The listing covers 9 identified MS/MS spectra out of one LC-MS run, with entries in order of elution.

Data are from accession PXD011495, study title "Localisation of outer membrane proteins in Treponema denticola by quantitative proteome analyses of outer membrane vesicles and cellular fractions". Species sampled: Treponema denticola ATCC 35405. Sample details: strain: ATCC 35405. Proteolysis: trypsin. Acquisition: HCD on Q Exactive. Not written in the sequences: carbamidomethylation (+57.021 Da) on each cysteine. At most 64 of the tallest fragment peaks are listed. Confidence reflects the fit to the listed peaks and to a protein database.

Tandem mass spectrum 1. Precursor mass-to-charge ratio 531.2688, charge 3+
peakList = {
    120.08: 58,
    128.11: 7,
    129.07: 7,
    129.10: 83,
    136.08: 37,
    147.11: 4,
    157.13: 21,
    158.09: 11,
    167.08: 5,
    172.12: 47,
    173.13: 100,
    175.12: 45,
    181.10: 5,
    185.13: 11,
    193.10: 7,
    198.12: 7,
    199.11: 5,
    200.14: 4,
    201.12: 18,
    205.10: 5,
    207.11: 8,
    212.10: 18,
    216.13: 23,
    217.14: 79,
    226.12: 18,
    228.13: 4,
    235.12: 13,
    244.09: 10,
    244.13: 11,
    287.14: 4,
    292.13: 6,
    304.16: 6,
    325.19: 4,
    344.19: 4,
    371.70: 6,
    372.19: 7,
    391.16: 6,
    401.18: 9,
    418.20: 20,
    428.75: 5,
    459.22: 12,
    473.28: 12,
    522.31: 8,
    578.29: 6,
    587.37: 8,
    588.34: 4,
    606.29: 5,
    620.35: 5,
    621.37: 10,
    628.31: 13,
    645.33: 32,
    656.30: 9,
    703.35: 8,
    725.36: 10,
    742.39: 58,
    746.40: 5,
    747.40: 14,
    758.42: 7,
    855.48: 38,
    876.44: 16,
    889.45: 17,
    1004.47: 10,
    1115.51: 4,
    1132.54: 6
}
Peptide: MISKQDFPNINER, 99%
Protein match: Chemotaxis protein CheY (cheY, F7IVK6); Location: 1-13; Species: Treponema denticola; Precursor neutral mass: 1590.785 Da
Ion assignments:
y1: 175.12
y2: 304.16
y3: 418.20
y5: 645.33
y6: 742.39
y6 2+: 371.70
y7: 889.45
y8: 1004.47
y9: 1132.54
b6: 703.35
y1-NH3: 158.09
y2-NH3: 287.14
y3-NH3: 401.18
y5-NH3: 628.31
y6-NH3: 725.36
y9-NH3: 1115.51
a2: 217.14
int(PNI): 325.19
int(SKQ): 344.19
int(KQD): 372.19
int(QDF): 391.16
int(SKQD): 459.22
imm(F): 120.08

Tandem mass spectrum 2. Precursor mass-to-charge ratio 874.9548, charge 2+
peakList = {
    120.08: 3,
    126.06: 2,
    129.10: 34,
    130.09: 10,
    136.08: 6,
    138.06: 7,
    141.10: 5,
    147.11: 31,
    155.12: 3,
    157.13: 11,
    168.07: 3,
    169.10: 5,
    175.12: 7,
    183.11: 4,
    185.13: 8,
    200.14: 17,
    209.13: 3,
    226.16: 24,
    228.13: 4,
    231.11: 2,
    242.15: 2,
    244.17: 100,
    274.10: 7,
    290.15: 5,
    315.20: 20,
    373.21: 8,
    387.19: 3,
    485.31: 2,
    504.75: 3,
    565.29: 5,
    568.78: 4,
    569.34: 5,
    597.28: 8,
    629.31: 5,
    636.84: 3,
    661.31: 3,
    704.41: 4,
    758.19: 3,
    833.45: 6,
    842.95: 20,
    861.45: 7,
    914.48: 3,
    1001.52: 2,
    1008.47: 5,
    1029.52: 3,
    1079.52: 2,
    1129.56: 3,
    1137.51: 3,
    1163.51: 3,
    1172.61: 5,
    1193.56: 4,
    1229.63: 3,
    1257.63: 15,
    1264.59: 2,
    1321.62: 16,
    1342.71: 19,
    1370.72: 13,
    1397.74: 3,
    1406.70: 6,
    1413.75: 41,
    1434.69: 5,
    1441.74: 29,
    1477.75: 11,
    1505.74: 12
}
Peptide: AIIDRYEM(+15.99)AGGAGLAPK, 99%
Protein match: Lipoprotein, putative (TDE_2147, Q73KS0); Location: 105-121; Species: Treponema denticola; Precursor neutral mass: 1747.895 Da
Ion assignments:
y1: 147.11
y2: 244.17
y3: 315.20
y5: 485.31
b2: 185.13
b5: 569.34
b7: 861.45
b8: 1008.47
b8 2+: 504.75
b9: 1079.52
b10 2+: 568.78
b11: 1193.56
b11 2+: 597.28
b12: 1264.59
b13: 1321.62
b13 2+: 661.31
b15: 1505.74
y1-H2O: 129.10
y1-NH3: 130.09
y2-H2O: 226.16
b11-CH4SO: 1129.56
b13-CH4SO: 1257.63
b14-CH4SO: 1370.72
b15-CH4SO: 1441.74
a2: 157.13
a7: 833.45
a15: 1477.75
prec-CH4SO 2+: 842.95
int(AP-CO): 141.10
int(AP): 169.10
int(AGL): 242.15
imm(Y): 136.08

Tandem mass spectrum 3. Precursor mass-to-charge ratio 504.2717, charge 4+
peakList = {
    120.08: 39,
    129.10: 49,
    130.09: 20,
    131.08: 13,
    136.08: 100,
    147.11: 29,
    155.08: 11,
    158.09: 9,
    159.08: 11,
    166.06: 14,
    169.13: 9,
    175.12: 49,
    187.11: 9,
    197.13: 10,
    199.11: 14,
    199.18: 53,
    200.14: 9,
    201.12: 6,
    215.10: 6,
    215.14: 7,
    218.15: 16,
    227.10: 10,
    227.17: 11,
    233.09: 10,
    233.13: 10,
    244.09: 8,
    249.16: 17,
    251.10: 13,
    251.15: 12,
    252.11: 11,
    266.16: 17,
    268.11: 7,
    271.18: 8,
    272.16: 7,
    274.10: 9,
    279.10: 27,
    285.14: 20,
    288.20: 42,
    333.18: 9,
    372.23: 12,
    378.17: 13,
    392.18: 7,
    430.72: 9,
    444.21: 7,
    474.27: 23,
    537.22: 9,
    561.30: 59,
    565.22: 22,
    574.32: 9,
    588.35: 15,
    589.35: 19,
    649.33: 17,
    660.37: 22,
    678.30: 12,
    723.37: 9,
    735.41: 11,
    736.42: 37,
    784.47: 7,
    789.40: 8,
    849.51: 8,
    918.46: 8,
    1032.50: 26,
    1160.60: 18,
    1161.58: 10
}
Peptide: IIYDVIHKNEEVSGELR, 99%
Protein match: Tex protein, putative (TDE_1012, Q73NY8); Location: 579-595; Species: Treponema denticola; Precursor neutral mass: 2013.058 Da
Ion assignments:
y1: 175.12
y2: 288.20
y4: 474.27
y5: 561.30
y6: 660.37
y8: 918.46
y9: 1032.50
y10: 1160.60
y11 2+: 649.33
b2: 227.17
y1-NH3: 158.09
y2-NH3: 271.18
b3-H2O: 372.23
a2: 199.18
int(VS): 187.11
int(DV): 215.10
int(NE): 244.09
int(YD-CO): 251.10
int(IH): 251.15
int(HK): 266.16
int(SGE): 274.10
int(YD): 279.10
int(YDV): 378.17
int(IYD): 392.18
imm(Y): 136.08

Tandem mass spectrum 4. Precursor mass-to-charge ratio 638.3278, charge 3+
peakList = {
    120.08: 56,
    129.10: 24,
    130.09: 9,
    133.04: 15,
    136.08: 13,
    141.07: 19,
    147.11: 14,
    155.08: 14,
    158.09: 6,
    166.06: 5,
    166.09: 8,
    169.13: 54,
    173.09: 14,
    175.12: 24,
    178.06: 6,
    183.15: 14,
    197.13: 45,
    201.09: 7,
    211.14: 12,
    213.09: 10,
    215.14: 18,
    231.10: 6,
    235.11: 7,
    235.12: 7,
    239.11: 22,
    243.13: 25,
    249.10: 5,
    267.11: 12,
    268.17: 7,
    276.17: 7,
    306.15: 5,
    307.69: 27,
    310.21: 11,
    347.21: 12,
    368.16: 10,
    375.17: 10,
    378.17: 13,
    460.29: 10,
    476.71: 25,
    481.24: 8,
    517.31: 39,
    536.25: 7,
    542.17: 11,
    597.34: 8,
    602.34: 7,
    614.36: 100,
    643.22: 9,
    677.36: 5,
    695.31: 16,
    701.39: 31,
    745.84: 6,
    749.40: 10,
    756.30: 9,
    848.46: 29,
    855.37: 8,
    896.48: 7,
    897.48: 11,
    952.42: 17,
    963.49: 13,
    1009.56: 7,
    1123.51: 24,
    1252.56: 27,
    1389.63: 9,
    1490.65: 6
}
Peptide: IPVITHECDFSPGLATR, 99%
Protein match: UDP-N-acetylglucosamine--N-acetylmuramyl-(pentapeptide) pyrophosphoryl-undecaprenol N-acetylglucosamine transferase (murG, Q73L91); Location: 124-140; Species: Treponema denticola; Precursor neutral mass: 1911.962 Da
Ion assignments:
y1: 175.12
y2: 276.17
y3: 347.21
y4: 460.29
y5: 517.31
y6: 614.36
y6 2+: 307.69
y7: 701.39
y8: 848.46
y9: 963.49
y10: 1123.51
y11: 1252.56
y12: 1389.63
y12 2+: 695.31
y13 2+: 745.84
b2: 211.14
b3: 310.21
y1-NH3: 158.09
y6-NH3: 597.34
a2: 183.15
int(PG): 155.08
int(PV-CO): 169.13
int(AT): 173.09
int(PV): 197.13
int(IT): 215.14
int(FS): 235.11
int(TH): 239.11
int(HE-H2O): 249.10
int(HE): 267.11
int(PGL): 268.17
int(THE): 368.16
int(ITHE): 481.24
int(HECD): 542.17
int(PVITHE): 677.36
imm(F): 120.08
imm(C(cam)): 133.04

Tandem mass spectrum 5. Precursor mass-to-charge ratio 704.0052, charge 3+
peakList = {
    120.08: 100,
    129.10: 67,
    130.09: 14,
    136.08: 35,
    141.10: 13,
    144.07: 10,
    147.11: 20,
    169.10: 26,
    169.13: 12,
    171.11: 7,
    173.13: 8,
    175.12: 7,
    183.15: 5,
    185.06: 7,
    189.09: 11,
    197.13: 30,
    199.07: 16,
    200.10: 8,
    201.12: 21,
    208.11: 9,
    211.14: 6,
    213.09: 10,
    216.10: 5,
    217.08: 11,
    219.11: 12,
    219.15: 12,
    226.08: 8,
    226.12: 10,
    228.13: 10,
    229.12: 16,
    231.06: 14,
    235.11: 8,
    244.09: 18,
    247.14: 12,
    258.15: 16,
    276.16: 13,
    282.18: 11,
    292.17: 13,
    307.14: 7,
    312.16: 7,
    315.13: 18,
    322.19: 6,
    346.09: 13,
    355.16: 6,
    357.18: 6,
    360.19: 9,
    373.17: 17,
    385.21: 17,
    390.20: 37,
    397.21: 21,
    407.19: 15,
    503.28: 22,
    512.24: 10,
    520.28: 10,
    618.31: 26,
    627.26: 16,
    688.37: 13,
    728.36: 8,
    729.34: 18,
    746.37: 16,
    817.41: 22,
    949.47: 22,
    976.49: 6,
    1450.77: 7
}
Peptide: YKDLPALDDDFAQDINEK, 99%
Protein match: Trigger factor (tig, Q73M39); Location: 252-269; Species: Treponema denticola; Precursor neutral mass: 2108.994 Da
Ion assignments:
y1: 147.11
y2: 276.16
y3: 390.20
y4: 503.28
y5: 618.31
y6: 746.37
y7: 817.41
b2: 292.17
b3: 407.19
b4: 520.28
b6: 688.37
y1-H2O: 129.10
y1-NH3: 130.09
y2-H2O: 258.15
y3-NH3: 373.17
y6-H2O: 728.36
y6-NH3: 729.34
int(PA-CO): 141.10
int(PA): 169.10
int(LP-CO): 183.15
int(AQ): 200.10
int(DL-CO): 201.12
int(LP): 211.14
int(QD-CO): 216.10
int(FA): 219.11
int(IN): 228.13
int(DL): 229.12
int(DD): 231.06
int(QD): 244.09
int(LPA): 282.18
int(AQD): 315.13
int(DDD): 346.09
int(QDI): 357.18
int(DLPA): 397.21
int(PALDD): 512.24
int(PALDDD): 627.26
imm(F): 120.08
imm(Y): 136.08

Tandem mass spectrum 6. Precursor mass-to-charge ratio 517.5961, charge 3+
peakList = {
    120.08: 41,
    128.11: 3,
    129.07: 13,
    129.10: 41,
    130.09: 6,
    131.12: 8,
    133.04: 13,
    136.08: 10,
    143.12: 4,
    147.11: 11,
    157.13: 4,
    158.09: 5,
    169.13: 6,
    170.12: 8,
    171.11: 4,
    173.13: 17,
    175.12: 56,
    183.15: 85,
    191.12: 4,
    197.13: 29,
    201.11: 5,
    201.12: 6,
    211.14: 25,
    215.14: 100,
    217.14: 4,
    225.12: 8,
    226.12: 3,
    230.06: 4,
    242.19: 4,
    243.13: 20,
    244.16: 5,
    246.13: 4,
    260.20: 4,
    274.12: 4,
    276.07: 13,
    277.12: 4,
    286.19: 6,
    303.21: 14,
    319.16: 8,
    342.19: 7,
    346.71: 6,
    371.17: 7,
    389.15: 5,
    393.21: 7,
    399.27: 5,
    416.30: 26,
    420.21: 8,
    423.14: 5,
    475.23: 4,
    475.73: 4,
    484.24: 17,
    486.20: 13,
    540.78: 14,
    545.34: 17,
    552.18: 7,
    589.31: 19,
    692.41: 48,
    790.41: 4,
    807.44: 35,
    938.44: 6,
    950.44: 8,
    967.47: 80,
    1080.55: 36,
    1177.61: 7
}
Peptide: EIMPLCDFEIKR, 99%
Protein match: ABC transporter, ATP-binding protein (TDE_0182, Q73RA9); Location: 111-122; Species: Treponema denticola; Precursor neutral mass: 1549.766 Da
Ion assignments:
y1: 175.12
y2: 303.21
y3: 416.30
y4: 545.34
y5: 692.41
y5 2+: 346.71
y6: 807.44
y7: 967.47
y7 2+: 484.24
y8: 1080.55
y8 2+: 540.78
y9: 1177.61
y9 2+: 589.31
y9 3+: 393.21
b2: 243.13
y1-NH3: 158.09
y2-NH3: 286.19
y3-NH3: 399.27
y6-NH3: 790.41
y7-NH3: 950.44
y7-H2O 2+: 475.23
y7-NH3 2+: 475.73
b2-H2O: 225.12
a2: 215.14
int(PL-CO): 183.15
int(PL): 211.14
int(IK): 242.19
int(LC-CO): 246.13
int(LC): 274.12
int(CD): 276.07
int(FE): 277.12
int(IMP): 342.19
int(LCD): 389.15
int(CDF): 423.14
int(PLCD): 486.20
int(CDFE): 552.18
imm(F): 120.08
imm(C(cam)): 133.04

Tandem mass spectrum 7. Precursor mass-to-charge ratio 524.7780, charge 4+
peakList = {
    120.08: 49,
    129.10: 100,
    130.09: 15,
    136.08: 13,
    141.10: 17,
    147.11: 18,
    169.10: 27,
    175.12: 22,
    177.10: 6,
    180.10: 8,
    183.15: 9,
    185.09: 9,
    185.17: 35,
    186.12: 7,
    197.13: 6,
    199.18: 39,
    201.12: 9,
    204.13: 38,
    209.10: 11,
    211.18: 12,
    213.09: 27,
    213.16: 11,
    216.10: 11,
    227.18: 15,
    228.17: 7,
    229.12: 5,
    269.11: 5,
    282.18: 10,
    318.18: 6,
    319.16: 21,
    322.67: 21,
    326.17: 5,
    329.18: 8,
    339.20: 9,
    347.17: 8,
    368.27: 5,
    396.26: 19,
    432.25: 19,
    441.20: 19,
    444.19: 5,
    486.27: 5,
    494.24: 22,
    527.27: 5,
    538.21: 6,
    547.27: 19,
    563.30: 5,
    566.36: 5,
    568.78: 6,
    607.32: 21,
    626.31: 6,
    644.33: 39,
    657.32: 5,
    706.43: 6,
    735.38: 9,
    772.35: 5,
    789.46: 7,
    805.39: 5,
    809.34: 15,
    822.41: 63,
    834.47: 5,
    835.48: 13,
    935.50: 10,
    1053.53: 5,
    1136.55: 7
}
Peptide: KVPAIGFIAHMDTAPDLDGK, 90%
Protein match: Peptidase T (pepT, Q73P74); Location: 67-86; Species: Treponema denticola; Precursor neutral mass: 2095.083 Da
Ion assignments:
y1: 147.11
y2: 204.13
y3: 319.16
y4: 432.25
y5: 547.27
y6: 644.33
y6 2+: 322.67
b2: 228.17
b4: 396.26
b6: 566.36
y1-H2O: 129.10
y1-NH3: 130.09
y2-H2O: 186.12
y6-H2O: 626.31
a4: 368.27
int(PAI): 282.18
int(IGF): 318.18
int(PDL): 326.17
int(PAIG): 339.20
int(PDLD): 441.20
int(PAIGF): 486.27
imm(F): 120.08

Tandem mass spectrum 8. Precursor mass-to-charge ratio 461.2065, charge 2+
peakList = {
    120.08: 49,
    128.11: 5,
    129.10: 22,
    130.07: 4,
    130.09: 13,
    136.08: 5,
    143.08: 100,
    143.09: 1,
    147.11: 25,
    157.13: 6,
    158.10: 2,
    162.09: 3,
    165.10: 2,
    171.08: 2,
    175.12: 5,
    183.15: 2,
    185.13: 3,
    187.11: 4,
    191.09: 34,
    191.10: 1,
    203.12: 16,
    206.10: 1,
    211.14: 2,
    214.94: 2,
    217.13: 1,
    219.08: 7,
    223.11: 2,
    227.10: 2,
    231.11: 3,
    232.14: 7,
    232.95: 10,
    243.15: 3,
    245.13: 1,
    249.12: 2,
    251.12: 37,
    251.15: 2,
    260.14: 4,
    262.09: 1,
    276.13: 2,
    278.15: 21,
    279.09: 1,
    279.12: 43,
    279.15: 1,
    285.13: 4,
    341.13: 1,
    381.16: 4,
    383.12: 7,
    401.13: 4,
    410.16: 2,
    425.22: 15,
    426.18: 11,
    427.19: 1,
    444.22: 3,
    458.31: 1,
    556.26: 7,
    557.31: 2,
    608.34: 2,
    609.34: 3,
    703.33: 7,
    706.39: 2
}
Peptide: SMFMFMK, 99%
Protein match: Membrane protein, putative (TDE_0815, Q73PI4); Location: 64-70; Species: Treponema denticola; Precursor neutral mass: 920.398 Da
Ion assignments:
y1: 147.11
y2: 278.15
y3: 425.22
y4: 556.26
y5: 703.33
b2: 219.08
y1-H2O: 129.10
y1-NH3: 130.09
y2-H2O: 260.14
a2: 191.09
int(MFM): 410.16
int(FMF): 426.18
imm(F): 120.08

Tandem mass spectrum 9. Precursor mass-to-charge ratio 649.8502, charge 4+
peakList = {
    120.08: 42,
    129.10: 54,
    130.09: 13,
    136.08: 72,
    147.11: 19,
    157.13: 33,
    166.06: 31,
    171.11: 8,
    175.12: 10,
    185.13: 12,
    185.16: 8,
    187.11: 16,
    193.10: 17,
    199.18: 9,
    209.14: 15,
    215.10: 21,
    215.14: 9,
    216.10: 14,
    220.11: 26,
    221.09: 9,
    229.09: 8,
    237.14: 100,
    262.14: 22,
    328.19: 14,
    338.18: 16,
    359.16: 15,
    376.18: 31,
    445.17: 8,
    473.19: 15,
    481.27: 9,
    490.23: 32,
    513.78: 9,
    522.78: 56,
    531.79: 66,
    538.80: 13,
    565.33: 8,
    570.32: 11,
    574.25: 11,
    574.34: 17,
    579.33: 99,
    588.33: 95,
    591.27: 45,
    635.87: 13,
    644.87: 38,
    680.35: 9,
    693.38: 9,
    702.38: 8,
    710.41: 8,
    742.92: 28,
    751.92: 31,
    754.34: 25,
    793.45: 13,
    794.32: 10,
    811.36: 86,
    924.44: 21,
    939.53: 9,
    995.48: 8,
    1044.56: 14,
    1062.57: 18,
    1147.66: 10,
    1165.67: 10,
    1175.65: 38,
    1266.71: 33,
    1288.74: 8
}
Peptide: VHTADRIPATLIVDVALGYTNNDK, 99%
Protein match: Flagellar protein FliL (fliL, F7IU92); Location: 92-115; Species: Treponema denticola; Precursor neutral mass: 2595.372 Da
Ion assignments:
y1: 147.11
y2: 262.14
y3: 376.18
y4: 490.23
y5: 591.27
y6: 754.34
y7: 811.36
y8: 924.44
y9: 995.48
b2: 237.14
b3: 338.18
b6: 680.35
b9 2+: 481.27
b10: 1062.57
b10 2+: 531.79
b11: 1175.65
b11 2+: 588.33
b12: 1288.74
b12 2+: 644.87
b14 2+: 751.92
y1-H2O: 129.10
y1-NH3: 130.09
y3-NH3: 359.16
y4-NH3: 473.19
y5-NH3: 574.25
b10-H2O: 1044.56
b10-H2O 2+: 522.78
b11-H2O 2+: 579.33
b12-H2O 2+: 635.87
b14-H2O 2+: 742.92
a2: 209.14
a11: 1147.66
int(AL-CO): 157.13
int(VA): 171.11
int(AL): 185.13
int(VD-CO): 187.11
int(GY-CO): 193.10
int(VD): 215.10
int(TL): 215.14
int(TN): 216.10
int(GY): 221.09
int(NN): 229.09
int(IVD): 328.19
int(TNND): 445.17
imm(Y): 136.08